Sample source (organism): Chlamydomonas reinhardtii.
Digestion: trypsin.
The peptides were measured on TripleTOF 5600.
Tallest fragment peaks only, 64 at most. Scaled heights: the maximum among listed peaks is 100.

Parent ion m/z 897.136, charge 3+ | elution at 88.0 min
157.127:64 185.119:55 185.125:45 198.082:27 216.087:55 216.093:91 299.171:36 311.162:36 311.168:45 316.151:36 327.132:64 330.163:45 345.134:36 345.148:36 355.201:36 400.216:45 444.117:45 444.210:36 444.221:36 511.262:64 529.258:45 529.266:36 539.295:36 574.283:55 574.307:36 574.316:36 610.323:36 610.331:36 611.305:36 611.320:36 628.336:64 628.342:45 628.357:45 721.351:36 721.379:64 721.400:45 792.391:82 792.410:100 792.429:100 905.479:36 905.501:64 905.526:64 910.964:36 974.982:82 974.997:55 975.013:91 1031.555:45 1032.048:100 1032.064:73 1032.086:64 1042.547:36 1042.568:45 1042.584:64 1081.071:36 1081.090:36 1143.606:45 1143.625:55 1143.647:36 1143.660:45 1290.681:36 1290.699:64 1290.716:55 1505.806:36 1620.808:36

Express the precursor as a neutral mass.
That works out to 2688.386 Da: (m/z − 1.00728) × 3.

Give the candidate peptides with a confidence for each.
AINTEVIGASIDSQFTHLAFSNTPR, 0.99

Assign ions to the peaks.
| m/z | ion |
|---|---|
| 721.35 | y6 |
| 792.39 | y7 |
| 905.48 | y8 |
| 1042.55 | y9 |
| 1143.61 | y10 |
| 1290.68 | y11 |
| 1620.81 | y14 |
| 910.96 | y16^2+ |
| 974.98 | y18^2+ |
| 1081.07 | y20^2+ |
| 299.17 | b3 |
| 400.22 | b4 |
| 529.26 | b5 |
| 628.34 | b6 |
| 610.32 | b6-18 |
| 611.31 | b6-17 |
| 316.15 | int SID |
| 444.21 | int NTEV |